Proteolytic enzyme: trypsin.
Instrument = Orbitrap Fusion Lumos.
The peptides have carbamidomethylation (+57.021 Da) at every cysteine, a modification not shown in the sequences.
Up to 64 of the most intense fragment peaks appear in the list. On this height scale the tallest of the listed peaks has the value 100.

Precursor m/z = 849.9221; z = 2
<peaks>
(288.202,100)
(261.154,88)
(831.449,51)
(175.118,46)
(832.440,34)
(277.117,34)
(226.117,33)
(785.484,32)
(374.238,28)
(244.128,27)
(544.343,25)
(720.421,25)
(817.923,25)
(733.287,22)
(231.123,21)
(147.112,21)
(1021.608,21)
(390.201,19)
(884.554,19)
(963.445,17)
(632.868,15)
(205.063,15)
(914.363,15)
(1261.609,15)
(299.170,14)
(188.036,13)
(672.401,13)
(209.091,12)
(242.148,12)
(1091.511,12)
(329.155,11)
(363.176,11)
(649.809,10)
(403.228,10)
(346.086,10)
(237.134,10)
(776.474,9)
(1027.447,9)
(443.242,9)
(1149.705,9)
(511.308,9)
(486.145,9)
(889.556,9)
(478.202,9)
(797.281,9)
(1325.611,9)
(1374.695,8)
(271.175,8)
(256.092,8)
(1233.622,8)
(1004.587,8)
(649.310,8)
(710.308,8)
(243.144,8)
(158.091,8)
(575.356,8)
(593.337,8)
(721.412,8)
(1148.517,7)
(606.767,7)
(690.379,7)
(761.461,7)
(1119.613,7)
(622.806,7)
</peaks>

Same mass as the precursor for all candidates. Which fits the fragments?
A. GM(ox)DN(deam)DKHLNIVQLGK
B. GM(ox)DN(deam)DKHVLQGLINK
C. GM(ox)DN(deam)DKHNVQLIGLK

Option B. In terms of matched b and y ions, the counts are 10 for A, 18 for B and 9 for C.

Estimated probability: 98%
Ion assignments:
y1+: 147.112
b2+: 205.063
y2-H2O+: 243.144
y2-NH3+: 244.128
b3-CH4SO+: 256.092
y2+: 261.154
int LQG: 299.170
int DN(deam)D: 346.086
y3+: 374.238
b5-CH4SO+: 486.145
y9++: 511.308
y5+: 544.343
y10++: 575.356
b11++: 606.767
y11++: 632.868
y6+: 672.401
y12++: 690.379
y7+: 785.484
b7-H2O+: 797.281
parent-CH4SO++: 817.923
y8+: 884.554
b8+: 914.363
b9-CH4SO+: 963.445
y9-NH3+: 1004.587
y9+: 1021.608
b9+: 1027.447
b10-CH4SO+: 1091.511
y10+: 1149.705
b12-CH4SO+: 1261.609
b12+: 1325.611
b13-CH4SO+: 1374.695